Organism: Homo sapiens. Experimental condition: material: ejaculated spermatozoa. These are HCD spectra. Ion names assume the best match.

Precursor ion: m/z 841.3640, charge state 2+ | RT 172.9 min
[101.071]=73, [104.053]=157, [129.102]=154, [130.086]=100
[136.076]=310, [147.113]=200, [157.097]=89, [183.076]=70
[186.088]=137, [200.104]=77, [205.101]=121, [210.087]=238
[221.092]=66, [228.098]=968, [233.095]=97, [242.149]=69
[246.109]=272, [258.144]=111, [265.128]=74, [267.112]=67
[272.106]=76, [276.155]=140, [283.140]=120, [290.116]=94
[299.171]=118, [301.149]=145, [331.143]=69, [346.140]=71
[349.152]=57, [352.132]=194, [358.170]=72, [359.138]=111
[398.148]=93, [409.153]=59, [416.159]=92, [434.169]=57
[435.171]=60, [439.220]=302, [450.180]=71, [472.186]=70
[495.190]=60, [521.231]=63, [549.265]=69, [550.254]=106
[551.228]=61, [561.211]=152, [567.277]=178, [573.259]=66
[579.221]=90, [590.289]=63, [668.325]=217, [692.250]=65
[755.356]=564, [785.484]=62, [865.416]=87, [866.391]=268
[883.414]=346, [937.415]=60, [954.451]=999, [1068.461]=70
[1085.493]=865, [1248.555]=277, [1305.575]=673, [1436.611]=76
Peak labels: Imm-Q 101.071 | Imm-M 104.053 | y_1-18 129.102 | y_1-17 130.086 | Imm-Y 136.076 | y_1 147.113 | AQ internal 200.104 | TM-28 internal 205.101 | GY internal 221.092 | b_3-18 228.098 | TM internal 233.095 | b_3 246.109 | y_2-18 258.144 | TMG-18 internal 272.106 | y_2 276.155 | TMG internal 290.116 | MAQ internal 331.143 | MGY internal 352.132 | b_4-18 359.138 | b_5-18 416.159 | b_5 434.169 | y_3 439.220 | y_4-18 549.265 | y_4-17 550.254 | y_4 567.277 | b_6-18 579.221 | y_5 668.325 | y_6 755.356 | y_7-17 866.391 | y_7 883.414 | y_8 954.451 | y_9-17 1068.461 | y_9 1085.493 | y_10 1248.555 | y_11 1305.575 | y_12 1436.611
Shortlist:
  GSTMGYMAQSTQYEK: confident
Molecular formula: C70H108N18O26S2
Precursor mass error: +0.6 ppm
Matched intensity: 78%
Bonds covered: 12 of 14
Protein: A-kinase anchor protein 4 (AKAP4, Q5JQC9)
Protein positions: 572-586
Protein's organism: Homo sapiens
Measured neutral mass: 1680.713 Da
Order taken from the database: G1-T3